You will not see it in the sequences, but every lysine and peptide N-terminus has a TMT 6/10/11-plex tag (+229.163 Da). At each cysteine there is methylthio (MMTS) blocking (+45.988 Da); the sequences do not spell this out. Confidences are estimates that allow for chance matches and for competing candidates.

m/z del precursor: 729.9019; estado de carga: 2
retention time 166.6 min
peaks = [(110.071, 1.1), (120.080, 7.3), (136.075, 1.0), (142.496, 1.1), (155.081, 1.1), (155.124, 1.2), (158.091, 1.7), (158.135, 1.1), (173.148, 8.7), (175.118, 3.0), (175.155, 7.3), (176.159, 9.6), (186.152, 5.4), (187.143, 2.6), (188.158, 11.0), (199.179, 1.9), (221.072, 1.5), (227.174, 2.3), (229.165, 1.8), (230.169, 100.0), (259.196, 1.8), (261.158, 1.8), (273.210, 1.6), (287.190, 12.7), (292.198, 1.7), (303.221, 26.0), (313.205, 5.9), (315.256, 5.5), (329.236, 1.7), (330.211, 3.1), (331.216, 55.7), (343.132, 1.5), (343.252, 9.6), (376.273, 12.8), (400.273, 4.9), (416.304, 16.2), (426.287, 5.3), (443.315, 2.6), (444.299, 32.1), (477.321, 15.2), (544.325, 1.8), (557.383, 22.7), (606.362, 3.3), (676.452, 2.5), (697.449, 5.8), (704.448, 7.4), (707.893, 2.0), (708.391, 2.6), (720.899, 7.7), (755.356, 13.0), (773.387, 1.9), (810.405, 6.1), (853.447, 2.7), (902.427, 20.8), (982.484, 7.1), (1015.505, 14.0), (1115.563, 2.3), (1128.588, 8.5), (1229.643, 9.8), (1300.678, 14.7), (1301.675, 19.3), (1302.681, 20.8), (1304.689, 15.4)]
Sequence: TIIFCETK
How sure: almost certain
Competing matches: n/a
Formula: C60[13C]8H113N11[15N]2O17S2
Error: -9.3 ppm
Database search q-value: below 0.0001
Precursor neutral mass: 1457.789 Da
Ions assigned: immonium F (120.080); internal II-CO (199.179); internal II (227.174); cleaved tag (230.169); internal IF (261.158); a1 (303.221); b1 (331.216); y1 (376.273); a2 (416.304); b2-H2O (426.287); b2 (444.299); y2 (477.321); b3 (557.383); y3 (606.362); a4 (676.452); b4 (704.448); precursor-H2O 2+ (720.899); y4 (755.356); b5 (853.447); y5 (902.427); b6 (982.484); y6 (1015.505); y7 (1128.588)

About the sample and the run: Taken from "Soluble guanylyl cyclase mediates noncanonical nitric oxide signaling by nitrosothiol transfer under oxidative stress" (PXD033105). The study covers Mus musculus and Rattus norvegicus. Proteolysis was carried out with trypsin. The instrument used was Q Exactive HF.